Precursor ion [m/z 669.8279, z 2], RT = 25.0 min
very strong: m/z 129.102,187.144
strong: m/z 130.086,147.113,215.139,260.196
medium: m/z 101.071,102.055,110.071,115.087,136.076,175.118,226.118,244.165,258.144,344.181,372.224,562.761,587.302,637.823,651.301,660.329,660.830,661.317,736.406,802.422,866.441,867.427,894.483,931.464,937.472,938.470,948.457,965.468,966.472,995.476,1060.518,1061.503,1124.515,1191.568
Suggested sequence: TLEESKEM[Oxidation]DIK
How sure: 0.99
Mods: oxidation on M8 | Monoisotopic mass: 1337.6384 Da | Mass error: +2.1 ppm | Share of listed intensity explained: 63% | Bonds covered: 5 of 10 | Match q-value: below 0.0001 | Protein's organism: Homo sapiens | Neutral mass: 1337.641 Da | Order taken from the database: T1-L2, E4-K6, E7-D9
Annotation: 147.11 is y1, 260.20 is y2, 651.30 is y5, 995.48 is y8, 1124.52 is y9, 562.76 is y9 2+, 215.14 is b2, 344.18 is b3, 129.10 is y1-H2O, 130.09 is y1-NH3, 587.30 is y5-CH4SO, 1060.52 is y9-CH4SO, 187.14 is a2, 637.82 is precursor-CH4SO 2+, 661.32 is precursor-NH3 2+, 258.14 is int KE, 102.06 is immonium E

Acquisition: The origin of the sample is Homo sapiens. The sample: strain: VCaP; material: prostate cancer cell line. The proteins underwent trypsin digestion. These are HCD spectra acquired on Q Exactive Plus.